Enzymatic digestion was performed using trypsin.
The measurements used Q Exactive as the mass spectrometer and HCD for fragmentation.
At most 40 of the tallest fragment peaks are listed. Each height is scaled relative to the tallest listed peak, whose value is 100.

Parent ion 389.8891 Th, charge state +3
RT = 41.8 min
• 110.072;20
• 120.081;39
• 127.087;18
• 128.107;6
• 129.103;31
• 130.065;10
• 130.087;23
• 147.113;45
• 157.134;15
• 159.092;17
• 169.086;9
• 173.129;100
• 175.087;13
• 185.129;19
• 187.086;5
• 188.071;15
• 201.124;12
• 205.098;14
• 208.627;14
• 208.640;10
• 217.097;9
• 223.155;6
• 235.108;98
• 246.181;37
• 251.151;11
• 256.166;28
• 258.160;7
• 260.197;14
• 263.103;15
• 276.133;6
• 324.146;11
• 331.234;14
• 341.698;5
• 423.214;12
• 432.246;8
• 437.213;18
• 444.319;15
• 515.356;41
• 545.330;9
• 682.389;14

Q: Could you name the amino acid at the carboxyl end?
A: Residue: lysine (K).

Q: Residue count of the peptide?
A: 10 residues long.

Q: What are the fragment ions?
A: 110.072 (imm. H), 129.103 (y1-H2O), 130.087 (y1-NH3), 147.113 (y1), 159.092 (imm. W), 173.129 (a2), 201.124 (b2), 246.181 (y2), 341.698 (y6++), 423.214 (internal-VWH), 432.246 (y4), 437.213 (internal-HLAD), 545.330 (y5), 682.389 (y6)

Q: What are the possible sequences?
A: SLVWHLADVK
Conf.: confident

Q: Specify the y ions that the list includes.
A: y1, y2, y4, y5 and y6.

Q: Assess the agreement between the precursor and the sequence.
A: m/z calculated: 389.8889. Resulting error: +0.6 ppm.